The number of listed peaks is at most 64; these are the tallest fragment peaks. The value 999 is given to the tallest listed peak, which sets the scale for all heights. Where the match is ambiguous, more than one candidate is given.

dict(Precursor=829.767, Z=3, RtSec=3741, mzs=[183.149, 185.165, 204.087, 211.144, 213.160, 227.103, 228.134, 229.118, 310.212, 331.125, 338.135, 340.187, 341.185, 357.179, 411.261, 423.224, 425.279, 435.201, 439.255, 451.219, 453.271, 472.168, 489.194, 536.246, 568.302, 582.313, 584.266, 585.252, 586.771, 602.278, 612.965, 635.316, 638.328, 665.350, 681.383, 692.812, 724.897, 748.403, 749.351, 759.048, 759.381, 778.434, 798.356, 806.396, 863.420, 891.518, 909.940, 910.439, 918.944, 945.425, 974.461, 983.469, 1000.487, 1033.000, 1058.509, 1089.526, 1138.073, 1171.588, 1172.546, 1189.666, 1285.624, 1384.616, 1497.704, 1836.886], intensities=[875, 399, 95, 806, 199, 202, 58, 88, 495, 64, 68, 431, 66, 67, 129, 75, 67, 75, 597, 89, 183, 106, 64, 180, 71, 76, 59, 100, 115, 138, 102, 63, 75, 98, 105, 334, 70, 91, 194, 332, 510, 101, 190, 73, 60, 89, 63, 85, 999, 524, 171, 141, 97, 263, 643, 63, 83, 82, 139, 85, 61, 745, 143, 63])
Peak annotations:
435.201	y3 +C[Carbamidomethyl]QK
536.246	y4 +T
635.316	y5 +V
748.403	y6 +L
863.420	y7 +D
1000.487	y8 +H
1172.546	y10 +GD
586.771	y10^2
1384.616	y12 +PD
692.812	y12^2
1497.704	y13 +L
749.351	y13^2
1836.886	y16 +PEI
918.944	y16^2
983.469	y17^2 +E
1033.000	y18^2 +V
1138.073	y20^2 +PI
759.048	y20^3
213.160	b2 +IV
310.212	b3 +P
909.940	y16-H2O^2
910.439	y16-NH3^2
974.461	y17-H2O^2
185.165	a2
183.149	internal PI-CO
211.144	internal PI
227.103	internal EP
229.118	internal VE
340.187	internal PEI
439.255	internal PIVE
453.271	internal PEIL
665.350	internal PIVEPE
759.381	y20^3 isotope
Rank 1: IVPIVEPEILPDGDHDLVTC[Carbamidomethyl]QK (0.99)
Chemical formula: C110H179N27O36S
Calculated mass: 2486.2727 Da
Cleavages seen: 14 of 21
Taxon: Psylliodes chrysocephalus
Observed mass: 2486.279 Da
Stretches of unproven order: I1-V2, P7-I9, P11-D12, G13-D14, C20-K22

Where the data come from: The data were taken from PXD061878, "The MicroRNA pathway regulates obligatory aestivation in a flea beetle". Source species: Psylliodes chrysocephalus. Recorded for this sample: material: whole body, adult females (pool of 4). The proteins had been digested by trypsin. These are HCD spectra acquired on Q Exactive.